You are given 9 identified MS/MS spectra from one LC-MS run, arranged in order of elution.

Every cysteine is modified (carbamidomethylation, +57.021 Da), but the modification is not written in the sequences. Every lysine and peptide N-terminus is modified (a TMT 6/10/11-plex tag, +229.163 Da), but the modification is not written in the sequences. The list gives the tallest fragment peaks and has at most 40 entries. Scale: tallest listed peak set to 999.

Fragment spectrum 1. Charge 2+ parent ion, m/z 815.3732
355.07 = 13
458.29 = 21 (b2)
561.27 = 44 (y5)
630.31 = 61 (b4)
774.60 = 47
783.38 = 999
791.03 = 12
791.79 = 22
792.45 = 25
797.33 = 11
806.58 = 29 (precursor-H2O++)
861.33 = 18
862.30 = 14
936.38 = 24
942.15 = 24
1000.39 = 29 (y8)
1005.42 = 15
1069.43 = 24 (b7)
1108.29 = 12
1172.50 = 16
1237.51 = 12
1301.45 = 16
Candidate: VEGDM(ox)YESANNR
ID confidence: highly likely
Alternatives: nothing close

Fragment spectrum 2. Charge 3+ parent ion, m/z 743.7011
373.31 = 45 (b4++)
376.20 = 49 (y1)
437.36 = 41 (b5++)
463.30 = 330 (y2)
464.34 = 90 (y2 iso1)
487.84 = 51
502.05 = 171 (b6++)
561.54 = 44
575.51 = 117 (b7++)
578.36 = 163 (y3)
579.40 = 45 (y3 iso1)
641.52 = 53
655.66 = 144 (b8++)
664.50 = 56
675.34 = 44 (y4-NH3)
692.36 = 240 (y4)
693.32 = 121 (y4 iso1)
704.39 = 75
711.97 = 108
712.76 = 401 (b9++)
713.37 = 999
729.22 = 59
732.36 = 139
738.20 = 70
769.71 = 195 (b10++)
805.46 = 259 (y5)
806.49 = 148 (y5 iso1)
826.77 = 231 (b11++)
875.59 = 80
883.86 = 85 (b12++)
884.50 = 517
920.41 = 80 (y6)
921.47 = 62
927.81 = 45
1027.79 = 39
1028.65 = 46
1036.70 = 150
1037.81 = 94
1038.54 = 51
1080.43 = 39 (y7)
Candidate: RTEEQEFCDLNDSK
ID confidence: almost certain
Alternatives: nothing close

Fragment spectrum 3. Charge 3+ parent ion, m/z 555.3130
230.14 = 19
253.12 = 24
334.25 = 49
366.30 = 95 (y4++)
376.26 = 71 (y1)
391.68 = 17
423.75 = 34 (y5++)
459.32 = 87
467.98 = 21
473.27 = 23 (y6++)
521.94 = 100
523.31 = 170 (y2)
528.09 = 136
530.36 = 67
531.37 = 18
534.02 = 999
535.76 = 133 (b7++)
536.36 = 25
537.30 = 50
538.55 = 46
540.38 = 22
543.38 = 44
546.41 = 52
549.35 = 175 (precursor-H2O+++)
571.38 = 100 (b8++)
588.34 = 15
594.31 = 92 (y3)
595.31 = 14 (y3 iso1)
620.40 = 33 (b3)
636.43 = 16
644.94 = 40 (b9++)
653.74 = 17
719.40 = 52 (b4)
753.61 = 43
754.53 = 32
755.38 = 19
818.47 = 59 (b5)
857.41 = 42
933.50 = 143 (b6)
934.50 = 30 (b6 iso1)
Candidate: VQYVVDHAM(ox)K
ID confidence: almost certain
Alternatives: nothing close

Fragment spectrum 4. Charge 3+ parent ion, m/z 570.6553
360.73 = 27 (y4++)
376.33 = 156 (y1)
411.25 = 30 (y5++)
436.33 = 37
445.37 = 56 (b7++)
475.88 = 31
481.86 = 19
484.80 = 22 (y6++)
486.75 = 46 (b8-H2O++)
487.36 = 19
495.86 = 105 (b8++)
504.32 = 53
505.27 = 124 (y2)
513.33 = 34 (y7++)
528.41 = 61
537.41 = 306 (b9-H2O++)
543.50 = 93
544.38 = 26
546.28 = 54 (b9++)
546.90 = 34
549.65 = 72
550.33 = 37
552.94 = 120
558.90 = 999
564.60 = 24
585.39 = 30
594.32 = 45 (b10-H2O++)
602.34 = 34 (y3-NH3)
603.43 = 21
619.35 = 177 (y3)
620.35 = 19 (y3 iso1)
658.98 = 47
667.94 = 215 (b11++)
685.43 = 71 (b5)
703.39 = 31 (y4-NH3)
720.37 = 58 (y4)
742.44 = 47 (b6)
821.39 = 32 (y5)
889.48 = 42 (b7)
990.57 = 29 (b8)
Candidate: ALGTLGM(ox)TTNEK
ID confidence: almost certain
Alternatives: nothing close

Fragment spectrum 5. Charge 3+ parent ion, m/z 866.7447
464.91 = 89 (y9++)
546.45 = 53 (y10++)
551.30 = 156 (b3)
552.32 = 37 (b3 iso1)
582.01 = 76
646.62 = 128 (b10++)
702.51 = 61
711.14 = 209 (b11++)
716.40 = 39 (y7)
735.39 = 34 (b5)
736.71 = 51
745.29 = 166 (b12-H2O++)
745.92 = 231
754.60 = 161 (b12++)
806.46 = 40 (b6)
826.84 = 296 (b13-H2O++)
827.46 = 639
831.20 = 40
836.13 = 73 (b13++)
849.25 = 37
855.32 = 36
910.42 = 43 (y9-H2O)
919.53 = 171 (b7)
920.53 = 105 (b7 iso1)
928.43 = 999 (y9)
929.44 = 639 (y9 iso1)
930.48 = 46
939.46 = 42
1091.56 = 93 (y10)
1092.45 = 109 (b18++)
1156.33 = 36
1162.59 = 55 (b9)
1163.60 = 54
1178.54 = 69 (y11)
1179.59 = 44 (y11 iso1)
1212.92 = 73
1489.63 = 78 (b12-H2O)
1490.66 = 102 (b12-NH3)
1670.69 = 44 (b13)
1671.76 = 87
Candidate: ASYPSAINEEESYPDGNEGAIR
ID confidence: highly likely
Alternatives: nothing close

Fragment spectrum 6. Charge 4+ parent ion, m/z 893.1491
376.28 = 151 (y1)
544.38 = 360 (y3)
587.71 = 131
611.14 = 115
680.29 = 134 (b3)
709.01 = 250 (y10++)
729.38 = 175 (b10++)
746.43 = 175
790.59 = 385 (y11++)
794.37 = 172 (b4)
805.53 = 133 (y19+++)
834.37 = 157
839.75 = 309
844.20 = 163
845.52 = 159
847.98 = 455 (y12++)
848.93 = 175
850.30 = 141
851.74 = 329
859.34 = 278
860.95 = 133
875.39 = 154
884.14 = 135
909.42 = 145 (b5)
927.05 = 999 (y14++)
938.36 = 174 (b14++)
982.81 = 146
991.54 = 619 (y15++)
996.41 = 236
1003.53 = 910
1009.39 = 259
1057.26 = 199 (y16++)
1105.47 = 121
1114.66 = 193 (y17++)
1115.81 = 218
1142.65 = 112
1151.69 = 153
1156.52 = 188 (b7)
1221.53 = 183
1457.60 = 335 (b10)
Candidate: TYWNDSCGEDMEASDYELEDETRPAK
ID confidence: almost certain
Alternatives: nothing close

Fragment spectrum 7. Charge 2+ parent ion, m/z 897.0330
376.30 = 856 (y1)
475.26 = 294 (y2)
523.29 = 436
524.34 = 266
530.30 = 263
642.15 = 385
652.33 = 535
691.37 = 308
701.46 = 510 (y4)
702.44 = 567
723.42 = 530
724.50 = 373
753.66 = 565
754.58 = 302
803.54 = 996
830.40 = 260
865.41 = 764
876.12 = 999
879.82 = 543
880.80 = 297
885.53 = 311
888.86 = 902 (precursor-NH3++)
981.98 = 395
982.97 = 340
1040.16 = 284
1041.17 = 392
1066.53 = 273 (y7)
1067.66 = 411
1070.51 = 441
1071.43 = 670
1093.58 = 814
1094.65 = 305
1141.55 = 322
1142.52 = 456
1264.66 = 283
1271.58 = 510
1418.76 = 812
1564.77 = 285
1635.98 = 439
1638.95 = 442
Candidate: NNGIVSYDLLVK
ID confidence: highly likely
Alternatives: nothing close

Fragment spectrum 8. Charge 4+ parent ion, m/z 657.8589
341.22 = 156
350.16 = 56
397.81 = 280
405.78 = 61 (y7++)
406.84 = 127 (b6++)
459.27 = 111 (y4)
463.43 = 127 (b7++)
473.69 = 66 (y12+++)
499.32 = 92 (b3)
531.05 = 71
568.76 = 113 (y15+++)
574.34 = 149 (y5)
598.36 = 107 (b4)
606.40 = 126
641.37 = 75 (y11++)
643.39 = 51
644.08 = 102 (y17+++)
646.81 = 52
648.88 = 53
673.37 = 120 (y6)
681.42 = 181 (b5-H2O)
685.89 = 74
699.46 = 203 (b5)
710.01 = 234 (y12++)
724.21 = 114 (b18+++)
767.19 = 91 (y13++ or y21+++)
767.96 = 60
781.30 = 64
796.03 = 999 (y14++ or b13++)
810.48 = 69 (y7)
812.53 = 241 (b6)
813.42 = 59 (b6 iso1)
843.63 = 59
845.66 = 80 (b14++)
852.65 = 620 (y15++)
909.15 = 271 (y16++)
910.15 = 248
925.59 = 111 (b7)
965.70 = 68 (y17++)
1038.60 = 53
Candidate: TPAVTLLLGDHGWVEHVDNGIR
ID confidence: almost certain
Alternatives: nothing close

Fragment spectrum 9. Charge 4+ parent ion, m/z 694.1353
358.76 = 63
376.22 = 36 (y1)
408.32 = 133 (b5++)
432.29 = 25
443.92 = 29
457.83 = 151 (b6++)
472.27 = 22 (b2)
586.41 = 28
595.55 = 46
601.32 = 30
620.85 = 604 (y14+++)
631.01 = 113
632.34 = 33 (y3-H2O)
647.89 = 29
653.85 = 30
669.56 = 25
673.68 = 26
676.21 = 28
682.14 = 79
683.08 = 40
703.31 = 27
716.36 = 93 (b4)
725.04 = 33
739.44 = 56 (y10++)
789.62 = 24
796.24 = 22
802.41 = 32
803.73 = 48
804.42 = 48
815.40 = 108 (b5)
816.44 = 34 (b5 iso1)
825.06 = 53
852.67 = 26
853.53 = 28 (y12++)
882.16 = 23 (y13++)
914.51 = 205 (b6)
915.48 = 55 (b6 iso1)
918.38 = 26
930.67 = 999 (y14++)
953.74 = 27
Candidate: IEPM(ox)VVPGVEFEPMLIPHHK
ID confidence: almost certain
Alternatives: nothing close

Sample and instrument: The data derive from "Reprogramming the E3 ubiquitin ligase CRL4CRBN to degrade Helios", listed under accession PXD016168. Sample origin: Homo sapiens. Urea lysis, reduction/alkylation, methanol/chloroform precipitation, LysC/trypsin digestion, TMT 11-plex labelling, high-pH reversed-phase fractionation into 24 pooled fractions; nanoLC 190 min gradient on Orbitrap Fusion Lumos. Sample details: run type: fraction series; strain: Jurkat; material: cells; health: T-cell acute lymphoblastic leukemia cell line; time: 4 hours; tmt channels: vehicle (DMSO) x3, ALV1 1 µM, ALV2 1 µM; fraction: 2. The digesting enzyme was trypsin. Spectra from Orbitrap Fusion Lumos, fragmentation method CID. Expect fragment mass errors of up to 0.5 m/z.